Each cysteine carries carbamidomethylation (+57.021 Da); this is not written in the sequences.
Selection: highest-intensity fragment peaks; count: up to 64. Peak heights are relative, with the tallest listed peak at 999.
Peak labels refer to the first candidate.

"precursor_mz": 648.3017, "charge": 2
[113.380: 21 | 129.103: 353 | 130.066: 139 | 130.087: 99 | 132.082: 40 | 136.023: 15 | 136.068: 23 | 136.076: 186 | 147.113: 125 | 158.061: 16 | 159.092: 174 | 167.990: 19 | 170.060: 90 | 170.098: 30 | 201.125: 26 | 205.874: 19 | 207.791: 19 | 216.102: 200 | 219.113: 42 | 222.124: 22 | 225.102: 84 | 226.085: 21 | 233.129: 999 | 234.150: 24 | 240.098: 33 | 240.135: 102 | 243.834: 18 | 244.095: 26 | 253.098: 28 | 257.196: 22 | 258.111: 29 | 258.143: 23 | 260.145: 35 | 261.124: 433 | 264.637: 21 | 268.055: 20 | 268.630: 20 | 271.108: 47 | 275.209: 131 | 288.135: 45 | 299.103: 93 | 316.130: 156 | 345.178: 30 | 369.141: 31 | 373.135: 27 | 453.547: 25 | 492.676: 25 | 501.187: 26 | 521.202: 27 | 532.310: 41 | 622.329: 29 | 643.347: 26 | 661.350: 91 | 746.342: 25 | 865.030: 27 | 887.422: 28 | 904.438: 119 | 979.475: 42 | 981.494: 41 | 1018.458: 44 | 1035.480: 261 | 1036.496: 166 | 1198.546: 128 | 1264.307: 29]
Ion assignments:
y1: 147.113
y2: 275.209
y4: 532.310
y5: 661.350
y7: 904.438
y8: 1035.480
y9: 1198.546
b2: 261.124
y1-H2O: 129.103
y1-NH3: 130.087
y2-H2O: 257.196
y5-H2O: 643.347
y8-NH3: 1018.458
a2: 233.129
internal EQ-H2O: 240.098
internal EK-H2O: 240.135
internal NE: 244.095
internal EQ: 258.111
internal EK: 258.143
internal NEE: 373.135
immonium Y: 136.076
Suggested sequence: PYMNEEQEKK
Estimated confidence: 0.99
Alternatives: nothing close
Modifications: none
Chemical formula: C55H86N14O20S
Error: +1.9 ppm
Measured neutral mass: 1294.589 Da

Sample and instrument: This sample is of Homo sapiens origin. Method used for fragmentation: HCD.